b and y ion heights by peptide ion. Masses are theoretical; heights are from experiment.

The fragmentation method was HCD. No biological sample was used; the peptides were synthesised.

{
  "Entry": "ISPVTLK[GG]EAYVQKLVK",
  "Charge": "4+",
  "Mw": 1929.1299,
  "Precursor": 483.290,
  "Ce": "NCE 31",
  "peak_list": [[147.113,310,"y1"],[201.123,620,"b2"],[246.181,140,"y2"],[298.176,160,"b3"],[357.747,60,"y6²⁺"],[359.265,80,"y3"],[397.245,30,"b4"],[439.279,170,"y7²⁺"],[440.594,40,"y10³⁺"],[474.797,250,"y8²⁺"],[478.289,20,"y11³⁺"],[487.360,140,"y4"],[498.292,40,"b5"],[511.971,80,"y12³⁺"],[539.319,430,"y9²⁺"],[544.994,60,"y13³⁺"],[577.345,1000,"y14³⁺"],[595.349,20,"b15³⁺"],[606.356,220,"y15³⁺"],[615.419,280,"y5"],[660.388,440,"y10²⁺"],[714.487,330,"y6"],[716.930,220,"y11²⁺"],[722.396,20,"b12²⁺"],[767.454,950,"y12²⁺"],[786.443,20,"b13²⁺"],[816.988,380,"y13²⁺"],[865.514,40,"y14²⁺"],[877.551,280,"y7"],[948.588,190,"y8"],[1077.630,150,"y9"],[1319.768,30,"y10"]]
}

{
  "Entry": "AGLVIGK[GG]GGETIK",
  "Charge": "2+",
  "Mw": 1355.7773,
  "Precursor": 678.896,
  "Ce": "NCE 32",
  "peak_list": [[147.113,70,"y1"],[242.150,790,"b3"],[260.197,30,"y2"],[341.218,430,"b4"],[361.245,60,"y3"],[423.738,30,"y7²⁺"],[452.248,50,"y8²⁺"],[454.302,40,"b5"],[490.287,20,"y4"],[508.790,140,"y9²⁺"],[547.309,50,"y5"],[558.325,60,"y10²⁺"],[604.330,330,"y6"],[614.867,10,"y11²⁺"],[643.377,10,"y12²⁺"],[753.462,30,"b7"],[846.468,150,"y7"],[903.489,1000,"y8"],[1016.573,720,"y9"],[1097.595,10,"b11"],[1115.642,130,"y10"]]
}

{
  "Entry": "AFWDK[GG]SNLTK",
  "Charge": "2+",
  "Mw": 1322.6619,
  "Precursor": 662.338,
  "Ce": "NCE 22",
  "peak_list": [[147.113,90,"y1"],[219.113,100,"b2"],[248.160,110,"y2"],[361.245,20,"y3"],[405.192,70,"b3"],[475.287,40,"y4"],[520.219,60,"b4"],[553.285,1000,"y8²⁺"],[562.320,110,"y5"],[626.820,150,"y9²⁺"],[762.357,60,"b5"],[804.457,120,"y6"],[849.389,20,"b6"],[919.484,300,"y7"],[963.432,20,"b7"],[1076.516,90,"b8"],[1105.564,290,"y8"],[1177.564,90,"b9"]]
}

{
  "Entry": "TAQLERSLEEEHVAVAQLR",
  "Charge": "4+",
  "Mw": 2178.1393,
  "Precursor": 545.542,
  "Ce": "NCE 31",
  "peak_list": [[173.092,260,"b2"],[175.119,30,"y1"],[288.203,20,"y2"],[301.151,40,"b3"],[416.262,40,"y3"],[447.269,100,"y8²⁺"],[475.232,10,"b12³⁺"],[487.299,150,"y4"],[511.791,60,"y9²⁺"],[546.297,60,"y14³⁺"],[576.312,30,"y10²⁺"],[586.367,190,"y5"],[589.311,120,"y15³⁺"],[627.006,360,"y16³⁺"],[640.833,70,"y11²⁺"],[657.404,700,"y6"],[669.692,1000,"y17³⁺"],[693.371,350,"y18³⁺"],[697.375,60,"y12²⁺"],[712.344,40,"b12²⁺"],[740.891,10,"y13²⁺"],[756.473,250,"y7"],[761.878,20,"b13²⁺"],[786.410,10,"b7"],[893.532,30,"y8"]]
}

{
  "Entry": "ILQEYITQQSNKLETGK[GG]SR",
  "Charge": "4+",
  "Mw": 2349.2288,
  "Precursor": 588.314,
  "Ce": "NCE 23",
  "peak_list": [[227.175,490,"b2"],[262.151,20,"y2"],[355.234,150,"b3"],[411.890,10,"y10³⁺"],[454.576,20,"y11³⁺"],[484.277,80,"b4"],[497.262,50,"y12³⁺"],[516.793,30,"y8²⁺"],[530.945,290,"y13³⁺"],[568.639,160,"y14³⁺"],[573.815,120,"y9²⁺"],[617.331,360,"y10²⁺"],[622.994,250,"y15³⁺"],[647.340,130,"b5"],[666.008,340,"y16³⁺"],[681.360,390,"y11²⁺"],[708.694,1000,"y17³⁺"],[745.390,240,"y12²⁺"],[746.389,430,"y18³⁺"],[760.424,80,"b6"],[795.913,540,"y13²⁺"],[852.455,160,"y14²⁺"],[861.472,20,"b7"],[933.987,150,"y15²⁺"],[998.508,110,"y16²⁺"]]
}

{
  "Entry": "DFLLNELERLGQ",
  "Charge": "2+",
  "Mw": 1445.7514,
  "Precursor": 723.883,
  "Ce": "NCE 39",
  "peak_list": [[147.076,130,"y1"],[204.098,110,"y2"],[263.103,1000,"b2"],[317.182,30,"y3"],[376.187,300,"b3"],[473.283,240,"y4"],[489.271,20,"b4"],[602.326,220,"y5"],[603.314,30,"b5"],[715.410,340,"y6"],[732.356,20,"b6"],[844.452,240,"y7"],[845.440,60,"b7"],[958.495,710,"y8"],[1071.579,380,"y9"],[1130.584,60,"b9"],[1184.663,70,"y10"],[1300.690,20,"b11"]]
}

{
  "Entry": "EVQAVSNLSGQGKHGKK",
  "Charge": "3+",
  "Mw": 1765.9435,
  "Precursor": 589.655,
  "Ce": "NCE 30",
  "peak_list": [[147.113,30,"y1"],[229.118,70,"b2"],[357.177,70,"b3"],[428.214,60,"b4"],[527.282,10,"b5"],[577.325,170,"y11²⁺"],[620.841,1000,"y12²⁺"],[670.376,490,"y13²⁺"],[705.894,610,"y14²⁺"],[769.924,300,"y15²⁺"],[1153.644,10,"y11"],[1240.676,20,"y12"]]
}

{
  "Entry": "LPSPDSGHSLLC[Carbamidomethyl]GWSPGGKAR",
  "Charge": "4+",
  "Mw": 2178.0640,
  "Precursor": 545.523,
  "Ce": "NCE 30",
  "peak_list": [[175.119,50,"y1"],[211.144,160,"b2"],[246.156,30,"y2"],[293.177,790,"y6²⁺"],[298.176,100,"b3"],[336.693,260,"y7²⁺"],[395.229,20,"b4"],[396.188,30,"b8²⁺"],[429.733,30,"y8²⁺"],[431.272,60,"y4"],[439.704,90,"b9²⁺"],[458.243,80,"y9²⁺"],[488.294,230,"y5"],[496.246,60,"b10²⁺"],[509.261,20,"y14³⁺"],[528.268,40,"y15³⁺"],[538.259,210,"y10²⁺"],[552.788,50,"b11²⁺"],[557.279,60,"y16³⁺"],[585.347,1000,"y6"],[594.801,130,"y11²⁺"],[595.621,50,"y17³⁺"],[627.972,430,"y18³⁺"],[632.803,30,"b12²⁺"],[645.312,20,"b19³⁺"],[656.983,320,"y19³⁺"],[661.314,120,"b13²⁺"],[672.379,340,"y7"],[689.334,170,"y20³⁺"],[694.859,100,"y13²⁺"],[763.388,50,"y14²⁺"],[791.368,20,"b8"],[791.899,40,"y15²⁺"],[797.870,30,"b15²⁺"],[835.415,60,"y16²⁺"],[858.458,50,"y8"],[892.928,40,"y17²⁺"],[915.480,100,"y9"],[941.455,150,"y18²⁺"],[984.971,40,"y19²⁺"],[991.484,20,"b10"],[1075.510,40,"y10"],[1104.568,20,"b11"]]
}

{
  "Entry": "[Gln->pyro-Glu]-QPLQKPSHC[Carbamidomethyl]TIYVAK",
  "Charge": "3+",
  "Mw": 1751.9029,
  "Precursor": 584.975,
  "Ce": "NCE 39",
  "peak_list": [[147.113,1000,"y1"],[209.092,700,"b2"],[218.150,950,"y2"],[317.218,280,"y3"],[322.176,70,"b3"],[427.726,90,"y7²⁺"],[450.235,410,"b4"],[480.282,290,"y4"],[496.255,190,"y8²⁺"],[530.256,220,"b9²⁺"],[539.771,90,"y9²⁺"],[578.330,50,"b5"],[580.779,220,"b10²⁺"],[588.298,210,"y10²⁺"],[593.366,80,"y5"],[637.322,90,"b11²⁺"],[652.345,60,"y11²⁺"],[694.413,150,"y6"],[762.414,50,"b7"],[768.387,30,"b13²⁺"],[854.444,190,"y7"],[899.473,160,"b8"],[991.503,30,"y8"],[1078.535,50,"y9"],[1160.552,20,"b10"],[1175.588,110,"y10"],[1273.636,40,"b11"]]
}

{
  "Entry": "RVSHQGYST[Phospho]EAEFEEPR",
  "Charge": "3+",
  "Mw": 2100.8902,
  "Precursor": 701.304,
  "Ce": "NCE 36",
  "peak_list": [[175.119,150,"y1"],[240.638,60,"b4²⁺"],[256.177,40,"b2"],[272.172,790,"y2"],[304.667,330,"b5²⁺"],[333.178,1000,"b6²⁺"],[343.209,60,"b3"],[401.214,320,"y3"],[414.709,230,"b7²⁺"],[458.225,40,"b8²⁺"],[480.268,670,"b4"],[530.257,200,"y4"],[608.326,120,"b5"],[665.348,270,"b6"],[677.325,450,"y5"],[806.368,390,"y6"],[828.411,240,"b7"],[877.405,520,"y7"],[1006.448,240,"y8"]]
}

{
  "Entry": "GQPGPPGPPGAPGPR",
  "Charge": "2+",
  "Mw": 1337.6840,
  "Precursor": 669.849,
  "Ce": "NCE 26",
  "peak_list": [[186.087,40,"b2"],[426.246,20,"y4"],[500.272,310,"y11²⁺"],[528.783,30,"y12²⁺"],[577.309,1000,"y13²⁺"],[651.357,10,"y7"],[748.410,30,"y8"],[805.432,10,"y9"],[902.484,50,"y10"],[999.537,30,"y11"],[1056.558,20,"y12"],[1153.611,50,"y13"]]
}